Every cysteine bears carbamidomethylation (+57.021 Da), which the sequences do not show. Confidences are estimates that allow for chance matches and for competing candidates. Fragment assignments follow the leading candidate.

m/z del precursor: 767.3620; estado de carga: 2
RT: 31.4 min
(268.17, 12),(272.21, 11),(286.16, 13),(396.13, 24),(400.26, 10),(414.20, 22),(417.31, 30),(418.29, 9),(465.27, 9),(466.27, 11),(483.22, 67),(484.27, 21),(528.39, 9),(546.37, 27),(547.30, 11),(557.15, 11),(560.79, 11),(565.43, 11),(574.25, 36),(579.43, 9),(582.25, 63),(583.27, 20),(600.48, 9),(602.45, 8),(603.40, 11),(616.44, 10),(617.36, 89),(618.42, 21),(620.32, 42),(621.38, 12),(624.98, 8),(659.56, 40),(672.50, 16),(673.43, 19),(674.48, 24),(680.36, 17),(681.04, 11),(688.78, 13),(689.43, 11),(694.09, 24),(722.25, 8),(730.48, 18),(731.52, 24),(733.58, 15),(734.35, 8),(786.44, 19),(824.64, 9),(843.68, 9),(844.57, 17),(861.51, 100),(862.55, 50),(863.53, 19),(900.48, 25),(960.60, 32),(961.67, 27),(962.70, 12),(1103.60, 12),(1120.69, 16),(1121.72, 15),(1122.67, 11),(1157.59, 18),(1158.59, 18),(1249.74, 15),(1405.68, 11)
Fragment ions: 417.31 [y3] | 546.37 [y4] | 617.36 [y5] | 861.51 [y7] | 960.60 [y8] | 1120.69 [y9] | 560.79 [y9++] | 624.98 [y10++] | 286.16 [b2] | 414.20 [b3] | 574.25 [b4] | 673.43 [b5] | 786.44 [b6] | 400.26 [y3-NH3] | 528.39 [y4-H2O] | 1103.60 [y9-NH3] | 268.17 [b2-H2O] | 396.13 [b3-H2O] | 557.15 [b4-NH3] | 900.48 [b7-NH3] | 418.29 [y3 iso1] | 547.30 [y4 iso1] | 618.42 [y5 iso1] | 862.55 [y7 iso1]
Best hit: [Formyl]-EQQCVIMAENRK (confidence 0.90)
Modifications: formylation on the N-terminus; Calculated mass: 1532.7075 Da; Precursor mass error: +1.2 ppm; Intensity explained: 46%; Cleavages seen: 8 of 11; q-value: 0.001; Precursor neutral mass: 1532.709 Da

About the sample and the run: The biological material was derived from Homo sapiens. Experimental condition: material: blood plasma, immunodepleted of 14 abundant proteins. Proteolysis: trypsin. Mass spectrometer LTQ Orbitrap Elite, fragmentation CID. Fragment masses are of low resolution, good to about 0.5 m/z.